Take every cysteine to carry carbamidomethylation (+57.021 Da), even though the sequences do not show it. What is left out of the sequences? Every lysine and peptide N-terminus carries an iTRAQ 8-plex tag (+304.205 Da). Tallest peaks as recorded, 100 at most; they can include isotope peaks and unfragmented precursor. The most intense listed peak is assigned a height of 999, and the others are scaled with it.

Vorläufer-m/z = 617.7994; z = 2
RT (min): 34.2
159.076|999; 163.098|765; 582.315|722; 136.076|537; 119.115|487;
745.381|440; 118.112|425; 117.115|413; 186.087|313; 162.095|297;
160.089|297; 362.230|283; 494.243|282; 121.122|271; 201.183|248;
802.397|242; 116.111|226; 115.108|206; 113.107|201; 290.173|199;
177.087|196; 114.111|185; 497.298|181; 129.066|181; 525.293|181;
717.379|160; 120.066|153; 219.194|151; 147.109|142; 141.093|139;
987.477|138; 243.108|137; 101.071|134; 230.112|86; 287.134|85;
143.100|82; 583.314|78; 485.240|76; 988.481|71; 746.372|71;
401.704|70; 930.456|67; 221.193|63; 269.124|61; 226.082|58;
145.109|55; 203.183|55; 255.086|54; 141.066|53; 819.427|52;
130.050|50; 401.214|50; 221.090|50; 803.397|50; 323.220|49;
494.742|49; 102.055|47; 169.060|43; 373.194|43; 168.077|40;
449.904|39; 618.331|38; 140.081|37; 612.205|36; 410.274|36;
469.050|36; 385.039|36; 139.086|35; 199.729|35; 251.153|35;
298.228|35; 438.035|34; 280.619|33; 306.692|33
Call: GYGYGQGAGT [0.99]
PTMs: only the fixed ones; Calculated mass: 1233.5933 Da; Precursor error: -7.3 ppm; Intensity explained: 65%; Bonds covered: 8 of 9; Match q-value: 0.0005; Precursor neutral mass: 1233.584 Da; Cleavage: one end was not made by the enzyme
Ion assignments:
* 101.07 = imm. Q
* 102.06 = y1-H2O
* 113.11 = reporter
* 114.11 = reporter
* 115.11 = reporter
* 116.11 = reporter
* 117.12 = reporter
* 118.11 = reporter
* 119.12 = reporter
* 121.12 = reporter
* 129.07 = int GA
* 136.08 = imm. Y
* 159.08 = y2-H2O
* 177.09 = y2
* 186.09 = int GQ
* 221.09 = int YG
* 230.11 = y3-H2O
* 243.11 = int GQG
* 287.13 = y4-H2O
* 362.23 = b1
* 497.30 = a2
* 525.29 = b2
* 582.32 = b3
* 583.31 = b3 isotope
* 717.38 = a4
* 745.38 = b4
* 802.40 = b5
* 803.40 = b5 isotope
* 930.46 = b6
* 987.48 = b7
* 988.48 = b7 isotope

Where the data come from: Species of origin: Homo sapiens. Sample details: material: uterosacral ligament connective tissue. Proteins were digested with trypsin. Mass spectrometer: Q Exactive.